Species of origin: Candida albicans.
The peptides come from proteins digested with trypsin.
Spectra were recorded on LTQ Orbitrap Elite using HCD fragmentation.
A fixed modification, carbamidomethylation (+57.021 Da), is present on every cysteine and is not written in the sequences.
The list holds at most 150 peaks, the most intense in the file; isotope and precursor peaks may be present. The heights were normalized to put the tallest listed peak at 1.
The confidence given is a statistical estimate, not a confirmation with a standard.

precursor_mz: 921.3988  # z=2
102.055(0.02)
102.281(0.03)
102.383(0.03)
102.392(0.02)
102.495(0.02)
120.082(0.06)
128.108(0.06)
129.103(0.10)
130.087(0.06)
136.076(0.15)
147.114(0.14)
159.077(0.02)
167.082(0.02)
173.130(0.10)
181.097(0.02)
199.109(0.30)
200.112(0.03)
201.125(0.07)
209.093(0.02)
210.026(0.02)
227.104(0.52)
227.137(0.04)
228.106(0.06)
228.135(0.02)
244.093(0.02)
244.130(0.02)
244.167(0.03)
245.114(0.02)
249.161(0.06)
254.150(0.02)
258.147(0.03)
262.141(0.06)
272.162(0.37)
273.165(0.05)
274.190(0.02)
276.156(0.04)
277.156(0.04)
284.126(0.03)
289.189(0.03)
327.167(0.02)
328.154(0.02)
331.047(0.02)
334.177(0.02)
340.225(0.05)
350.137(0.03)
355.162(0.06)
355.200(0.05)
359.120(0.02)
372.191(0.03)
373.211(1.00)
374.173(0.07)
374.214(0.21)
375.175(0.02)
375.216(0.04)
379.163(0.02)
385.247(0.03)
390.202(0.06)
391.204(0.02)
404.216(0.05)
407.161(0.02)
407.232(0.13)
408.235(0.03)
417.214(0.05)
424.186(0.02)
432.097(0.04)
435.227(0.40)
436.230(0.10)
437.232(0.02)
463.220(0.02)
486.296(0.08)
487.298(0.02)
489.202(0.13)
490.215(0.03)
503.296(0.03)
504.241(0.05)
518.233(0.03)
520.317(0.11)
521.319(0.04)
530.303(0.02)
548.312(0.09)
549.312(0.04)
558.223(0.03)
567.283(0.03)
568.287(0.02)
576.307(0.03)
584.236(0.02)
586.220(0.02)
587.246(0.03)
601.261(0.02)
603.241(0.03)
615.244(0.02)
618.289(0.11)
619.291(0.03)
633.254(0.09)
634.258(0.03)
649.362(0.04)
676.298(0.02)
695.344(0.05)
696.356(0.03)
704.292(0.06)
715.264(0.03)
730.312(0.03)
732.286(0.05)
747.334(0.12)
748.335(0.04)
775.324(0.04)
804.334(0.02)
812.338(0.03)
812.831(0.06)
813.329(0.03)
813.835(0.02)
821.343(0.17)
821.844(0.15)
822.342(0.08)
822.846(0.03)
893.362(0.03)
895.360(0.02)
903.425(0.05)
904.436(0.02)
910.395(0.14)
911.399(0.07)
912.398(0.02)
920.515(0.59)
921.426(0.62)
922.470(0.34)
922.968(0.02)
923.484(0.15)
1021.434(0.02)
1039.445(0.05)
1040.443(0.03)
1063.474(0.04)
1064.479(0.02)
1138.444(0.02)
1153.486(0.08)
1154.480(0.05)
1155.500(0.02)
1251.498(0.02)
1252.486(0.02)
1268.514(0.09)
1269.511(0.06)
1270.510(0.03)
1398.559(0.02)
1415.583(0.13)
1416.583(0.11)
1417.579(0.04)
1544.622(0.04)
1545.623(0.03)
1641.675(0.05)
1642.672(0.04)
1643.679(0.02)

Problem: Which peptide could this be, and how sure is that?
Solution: VTPEFDNEYENNQDK (near certain)

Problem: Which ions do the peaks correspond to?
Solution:
ion	m/z
y1	147.114
y2	262.141
y3	390.202
y4	504.241
y5	618.289
y6	747.334
y7	910.395
y8	1039.445
y9	1153.486
y10	1268.514
y11	1415.583
y12	1544.622
y13	1641.675
y13^2	821.343
b2	201.125
y1-H2O	129.103
y1-NH3	130.087
y2-H2O	244.130
y2-NH3	245.114
y3-H2O	372.191
y5-NH3	601.261
y6-NH3	730.312
y7-NH3	893.362
y8-H2O	1021.434
y10-NH3	1251.498
y11-NH3	1398.559
y13-H2O^2	812.338
y13-NH3^2	812.831
a2	173.130
internal-TPE	328.154
internal-DNE	359.120
internal-PEF	374.173
internal-NEY	407.161
internal-PEFD	489.202
internal-PEFDNE	732.286
imm. E	102.055
imm. F	120.082
imm. Y	136.076
internal-PEF isotope	375.175
y3 isotope	391.204
y5 isotope	619.291
y6 isotope	748.335
y13-NH3^2 isotope	813.329
y13-NH3^2 2nd isotope	813.835
y13^2 isotope	821.844
y13^2 2nd isotope	822.342
y13^2 3rd isotope	822.846
y7 isotope	911.399
y7 2nd isotope	912.398
y8 isotope	1040.443
y9 isotope	1154.480
y10 isotope	1269.511
y10 2nd isotope	1270.510
y11 isotope	1416.583
y11 2nd isotope	1417.579
y12 isotope	1545.623
y13 isotope	1642.672
y13 2nd isotope	1643.679

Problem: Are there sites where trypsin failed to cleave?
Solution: No missed cleavages.

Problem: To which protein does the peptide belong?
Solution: ABC transporter CDR4 (CDR4, O74676), residues 823 to 837 (shared; other genes: 1).